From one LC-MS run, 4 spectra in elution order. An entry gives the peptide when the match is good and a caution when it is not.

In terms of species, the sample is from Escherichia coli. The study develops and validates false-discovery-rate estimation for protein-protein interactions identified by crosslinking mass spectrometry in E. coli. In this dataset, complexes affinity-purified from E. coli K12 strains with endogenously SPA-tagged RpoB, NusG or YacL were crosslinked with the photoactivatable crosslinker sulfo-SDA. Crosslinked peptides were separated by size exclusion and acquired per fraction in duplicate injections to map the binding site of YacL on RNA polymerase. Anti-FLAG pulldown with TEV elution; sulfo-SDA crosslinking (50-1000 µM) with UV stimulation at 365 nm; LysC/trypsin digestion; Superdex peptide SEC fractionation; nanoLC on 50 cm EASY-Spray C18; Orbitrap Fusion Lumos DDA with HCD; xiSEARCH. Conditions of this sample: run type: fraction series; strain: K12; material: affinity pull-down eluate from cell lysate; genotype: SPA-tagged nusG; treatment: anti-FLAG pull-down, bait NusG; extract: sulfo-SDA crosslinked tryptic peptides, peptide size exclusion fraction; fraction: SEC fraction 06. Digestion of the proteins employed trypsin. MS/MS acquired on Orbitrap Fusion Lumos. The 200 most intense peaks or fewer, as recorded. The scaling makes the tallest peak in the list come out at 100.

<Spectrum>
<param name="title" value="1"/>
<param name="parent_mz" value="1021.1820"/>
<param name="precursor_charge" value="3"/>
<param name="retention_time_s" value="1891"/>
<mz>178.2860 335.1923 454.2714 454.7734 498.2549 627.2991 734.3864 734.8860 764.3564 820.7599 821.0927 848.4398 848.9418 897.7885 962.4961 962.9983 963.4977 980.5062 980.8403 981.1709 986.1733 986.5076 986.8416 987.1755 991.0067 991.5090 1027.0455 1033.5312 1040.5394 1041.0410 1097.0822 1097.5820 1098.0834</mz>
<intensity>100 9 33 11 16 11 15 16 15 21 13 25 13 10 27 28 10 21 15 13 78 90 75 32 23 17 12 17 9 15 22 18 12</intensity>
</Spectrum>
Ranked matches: unknown

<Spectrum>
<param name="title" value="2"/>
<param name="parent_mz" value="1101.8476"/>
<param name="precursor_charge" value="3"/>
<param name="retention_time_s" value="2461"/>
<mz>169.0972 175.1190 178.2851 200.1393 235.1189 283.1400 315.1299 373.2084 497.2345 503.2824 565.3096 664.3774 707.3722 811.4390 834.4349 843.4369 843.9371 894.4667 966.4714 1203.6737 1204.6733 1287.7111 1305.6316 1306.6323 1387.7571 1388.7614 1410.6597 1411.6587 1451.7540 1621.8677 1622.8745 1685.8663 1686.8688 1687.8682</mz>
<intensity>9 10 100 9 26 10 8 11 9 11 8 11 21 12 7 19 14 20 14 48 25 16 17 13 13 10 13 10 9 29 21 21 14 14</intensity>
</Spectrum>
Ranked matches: no reliable match

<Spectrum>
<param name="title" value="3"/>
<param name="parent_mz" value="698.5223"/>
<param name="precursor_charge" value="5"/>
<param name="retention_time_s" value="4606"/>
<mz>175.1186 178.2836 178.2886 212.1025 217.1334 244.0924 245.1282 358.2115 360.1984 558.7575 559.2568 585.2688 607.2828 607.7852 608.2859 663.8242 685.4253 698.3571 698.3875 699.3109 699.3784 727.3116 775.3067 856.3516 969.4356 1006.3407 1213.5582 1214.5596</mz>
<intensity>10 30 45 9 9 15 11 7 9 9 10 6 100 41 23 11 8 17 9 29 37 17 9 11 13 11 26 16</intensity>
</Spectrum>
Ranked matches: none found

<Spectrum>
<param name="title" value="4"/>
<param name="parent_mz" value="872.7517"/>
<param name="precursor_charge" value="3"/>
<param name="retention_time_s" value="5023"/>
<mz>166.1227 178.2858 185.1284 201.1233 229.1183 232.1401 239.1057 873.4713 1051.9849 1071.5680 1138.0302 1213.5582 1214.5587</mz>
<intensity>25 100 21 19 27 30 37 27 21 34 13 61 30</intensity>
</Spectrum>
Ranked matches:
1. SISINLMGRSTSGFC(cam)QGGGVGGFGGGR 55%
Peak identities:
b2 201.12
y2 232.14